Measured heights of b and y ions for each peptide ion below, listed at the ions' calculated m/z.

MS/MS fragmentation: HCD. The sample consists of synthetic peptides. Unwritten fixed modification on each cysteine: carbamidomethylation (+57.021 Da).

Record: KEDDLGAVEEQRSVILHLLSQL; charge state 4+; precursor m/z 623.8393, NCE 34
132.102 84 y1
258.145 4 b2
260.160 3 y2
301.145 2 b5++
329.656 6 b6++
347.193 2 y3
365.174 6 b7++
373.172 7 b3
414.709 2 b8++
460.277 2 y4
488.199 36 b4
601.283 11 b5
640.666 100 b17+++
658.304 37 b6
678.360 63 b18+++
685.831 2 b12++
707.395 4 y19+++
716.055 28 b19+++
729.341 67 b7
745.066 39 b20+++
745.737 19 y20+++
768.449 2 y13++
778.881 11 b14++
787.752 14 b21+++
788.752 4 y21+++
828.410 9 b8
832.970 5 y14++
835.423 19 b15++
882.504 3 y15++
891.965 50 b16++
957.452 2 b9
960.495 14 b17++
1017.037 3 b18++
1086.495 1 b10
1182.624 1 y21++

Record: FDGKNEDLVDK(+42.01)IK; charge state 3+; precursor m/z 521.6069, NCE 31
147.113 14 y1
260.197 14 y2
263.103 16 b2
322.703 6 y5++
346.156 2 b6++
403.669 18 b7++
430.302 24 y3
545.329 100 y4
622.348 6 y10++
644.398 76 y5
650.859 51 y11++
691.305 3 b6
708.372 54 y12++
757.482 25 y6
806.332 46 b7
872.509 17 y7
919.416 27 b8
1001.551 9 y8
1115.594 27 y9

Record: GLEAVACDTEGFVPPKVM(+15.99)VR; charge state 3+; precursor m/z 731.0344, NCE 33
171.113 39 b2
175.119 4 y1
274.187 1 y2
300.155 33 b3
371.193 26 b4
373.223 3 y6++
421.223 1 y3
421.749 20 y7++
470.261 6 b5
520.291 3 y4
573.329 4 y10++
688.374 5 y12++
745.439 10 y6
745.887 7 y13++
825.903 14 y14++
842.492 100 y7
861.421 24 y15++
910.955 7 y16++
941.560 15 y8
946.474 4 y17++
1088.629 5 y9
1145.650 10 y10
1274.693 3 y11

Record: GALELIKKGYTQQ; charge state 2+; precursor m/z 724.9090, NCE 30
129.066 12 b2
147.076 100 y1
242.150 81 b3
275.135 19 y2
371.193 96 b4
376.183 15 y3
484.277 71 b5
539.816 22 y9++
596.267 7 y5
597.361 39 b6
604.338 23 y10++
651.874 26 b12++
660.880 44 y11++
724.362 43 y6
852.457 68 y7
910.572 9 b9
965.541 60 y8
1073.635 12 b10
1078.625 29 y9
1174.683 17 b11
1207.668 20 y10
1320.752 6 y11

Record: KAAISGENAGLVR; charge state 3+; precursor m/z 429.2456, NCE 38
175.119 48 y1
194.139 1 y3++
200.139 3 b2
258.169 3 y5++
271.176 13 b3
274.187 42 y2
329.182 2 b7++
384.261 17 b4
387.271 26 y3
444.293 100 y4
471.293 6 b5
515.330 35 y5
528.314 11 b6
629.373 25 y6
657.357 16 b7
771.400 10 b8
815.437 1 y8